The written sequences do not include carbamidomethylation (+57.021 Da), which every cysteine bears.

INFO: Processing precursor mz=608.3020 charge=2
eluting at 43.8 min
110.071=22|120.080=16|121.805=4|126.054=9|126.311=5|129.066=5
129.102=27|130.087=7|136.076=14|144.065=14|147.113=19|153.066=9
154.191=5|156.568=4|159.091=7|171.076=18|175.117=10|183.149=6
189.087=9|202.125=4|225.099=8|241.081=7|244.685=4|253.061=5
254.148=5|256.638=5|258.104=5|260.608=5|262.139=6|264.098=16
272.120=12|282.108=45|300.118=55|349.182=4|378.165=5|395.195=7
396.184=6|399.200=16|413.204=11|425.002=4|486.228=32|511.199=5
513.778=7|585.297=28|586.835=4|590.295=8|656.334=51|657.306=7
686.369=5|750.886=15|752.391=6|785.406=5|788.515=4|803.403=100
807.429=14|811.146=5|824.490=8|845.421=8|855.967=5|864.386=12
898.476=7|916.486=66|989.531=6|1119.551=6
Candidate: [Acetyl]-EQLFAVSHDK
Est. probability: 99%
Mods: acetylation on the N-terminus
Elemental formula: C54H82N14O18
Mass error: -3.0 ppm
Matched intensity: 64%
Taxon: Homo sapiens
Precursor neutral mass: 1214.589 Da
Order not shown by the fragments: E1-Q2
Assignments: y1 147.113, y2 262.139, y3 399.200, y4 486.228, y5 585.297, y6 656.334, y7 803.403, y8 916.486, b2 300.118, b3 413.204, y1-H2O 129.102, y1-NH3 130.087, y8-H2O 898.476, b2-H2O 282.108, b3-H2O 395.195, a1 144.065, a2 272.120, internal-SH 225.099, imm(H) 110.071, imm(F) 120.080

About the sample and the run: Organism of origin: Homo sapiens. Enzymatic digestion was performed using trypsin. Spectra were acquired by HCD fragmentation.